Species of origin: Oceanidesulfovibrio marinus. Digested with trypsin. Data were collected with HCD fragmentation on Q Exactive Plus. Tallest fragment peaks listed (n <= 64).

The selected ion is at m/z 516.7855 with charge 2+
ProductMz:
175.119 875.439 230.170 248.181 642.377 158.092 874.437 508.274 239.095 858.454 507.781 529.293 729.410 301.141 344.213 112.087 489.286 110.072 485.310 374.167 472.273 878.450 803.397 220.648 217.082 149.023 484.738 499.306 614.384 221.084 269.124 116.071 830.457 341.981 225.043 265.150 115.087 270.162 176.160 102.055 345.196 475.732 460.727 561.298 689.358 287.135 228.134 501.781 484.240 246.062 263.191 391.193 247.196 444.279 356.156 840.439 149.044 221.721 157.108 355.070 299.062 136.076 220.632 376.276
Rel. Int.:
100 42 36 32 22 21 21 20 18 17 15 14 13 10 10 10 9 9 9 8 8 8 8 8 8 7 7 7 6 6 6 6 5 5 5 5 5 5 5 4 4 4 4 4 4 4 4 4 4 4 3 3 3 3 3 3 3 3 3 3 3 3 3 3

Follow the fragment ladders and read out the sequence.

The precursor is at m/z 516.7855, its charge is 2+, and its neutral mass is 1031.556 Da.

y series read C-terminus first; origin at water plus a proton (19.018):
y1 175.119: +156.101 = R
y3 391.193: +216.074 = perhaps D + T, or E + S (order unknown)
y5 561.298: +170.105 = perhaps A + V, or G + L/I (order unknown)
y6 689.358: +128.060 = Q
Interval from the last y ion to the full peptide (MH+): 343.21 = N with the terminal +229.16

b series read N-terminus first; origin at a proton (1.007):
b1 344.213: +343.206 = N with the terminal +229.16
b2 472.273: +128.060 = Q
b3 529.293: +57.020 = G
b4 642.377: +113.084 = L/I
b5 729.410: +87.033 = S
b6 858.454: +129.044 = E
From the final b ion to the whole peptide (MH+ minus water): 156.10 = R

The matching sequence is (+229.16)-NQGLSER, which has a calculated mass of 1031.556 Da. The ladders do not distinguish L from I.

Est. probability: 98%
Identified fragments: y_1+ 175.119, y_3+ 391.193, y_5+ 561.298, y_6+ 689.358, b_1+ 344.213, b_2+ 472.273, b_3+ 529.293, b_4+ 642.377, b_5+ 729.410, b_6+ 858.454, y_1-H2O+ 157.108, y_1-NH3+ 158.092, y_2-NH3+ 287.135, y_3-NH3+ 374.167, b_6-H2O+ 840.439, a_2+ 444.279, a_4+ 614.384, a_6+ 830.457, precursor-H2O++ 507.781, precursor-NH3++ 508.274, int(SE) 217.082, immonium E 102.055, immonium R-NH3 112.087, whole tag 230.170